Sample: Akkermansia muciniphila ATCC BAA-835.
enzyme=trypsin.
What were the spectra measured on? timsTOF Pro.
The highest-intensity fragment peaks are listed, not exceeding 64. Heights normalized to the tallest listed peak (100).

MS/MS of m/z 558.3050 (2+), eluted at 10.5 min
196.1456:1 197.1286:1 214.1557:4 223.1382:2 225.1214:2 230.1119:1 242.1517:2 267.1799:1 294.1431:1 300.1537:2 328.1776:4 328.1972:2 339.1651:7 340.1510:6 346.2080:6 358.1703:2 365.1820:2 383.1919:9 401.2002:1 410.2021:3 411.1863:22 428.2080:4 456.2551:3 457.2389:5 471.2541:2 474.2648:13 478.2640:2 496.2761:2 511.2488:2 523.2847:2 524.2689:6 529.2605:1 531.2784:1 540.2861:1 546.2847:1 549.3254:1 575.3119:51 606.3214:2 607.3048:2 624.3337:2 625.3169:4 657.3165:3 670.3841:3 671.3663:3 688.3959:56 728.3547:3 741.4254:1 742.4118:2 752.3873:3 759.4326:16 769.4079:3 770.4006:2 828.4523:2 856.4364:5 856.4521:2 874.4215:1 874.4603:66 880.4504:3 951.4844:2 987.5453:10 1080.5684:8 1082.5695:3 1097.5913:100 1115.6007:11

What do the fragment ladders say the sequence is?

With a charge of 2+, the precursor at m/z 558.3050 amounts to 1114.595 Da as a neutral molecule.

y ladder as read from the C-terminus, with water plus a proton (19.018) as the base:
y ion 346.2080: +327.1902 = a gap, left open
y ion 474.2648: +128.0568 = Q
y ion 575.3119: +101.0471 = T
y ion 688.3959: +113.0840 = L/I
y ion 759.4326: +71.0367 = A
y ion 874.4603: +115.0277 = perhaps D
y ion 987.5453: +113.0850 = L/I
MH+ minus the last y ion: 128.06 = Q

The b-ion series, read from the N-terminus, with a start of 1.007 (one proton):
b2 242.1517: +241.1444 = a gap consistent with L/I + Q
b4 428.2080: +186.0563 = a gap consistent with A + D, or E + G
b ion 770.4006: +342.1926 = a gap consistent with R + W
Subtract the last b ion from the whole peptide (MH+, less water): 327.19 = a gap, left open

What the steps support is QL<115.0277>ALTQ<327.1902>; they leave the rest open. Leu and Ile weigh the same, so both are written L.

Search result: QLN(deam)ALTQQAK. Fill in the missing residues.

Gap 115.0277 -> N(deam) (115.027)
Gap 327.1902 -> QAK (327.191)
Calculated mass 1114.598 Da; observed 1114.595 Da.

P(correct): 0.99
Ions assigned:
346.2080	y3
474.2648	y4
575.3119	y5
688.3959	y6
759.4326	y7
874.4603	y8
987.5453	y9
242.1517	b2
428.2080	b4
770.4006	b7
328.1972	y3-H2O
456.2551	y4-H2O
457.2389	y4-NH3
670.3841	y6-H2O
671.3663	y6-NH3
741.4254	y7-H2O
742.4118	y7-NH3
856.4521	y8-H2O
225.1214	b2-NH3
339.1651	b3-H2O
340.1510	b3-NH3
410.2021	b4-H2O
411.1863	b4-NH3
523.2847	b5-H2O
524.2689	b5-NH3
624.3337	b6-H2O
625.3169	b6-NH3
752.3873	b7-H2O
880.4504	b8-H2O
951.4844	b9-H2O
214.1557	a2
1115.6007	parent
230.1119	int. TQ
300.1537	int. LN(deam)A
358.1703	int. TQQ
401.2002	int. N(deam)ALT
471.2541	int. LTQQ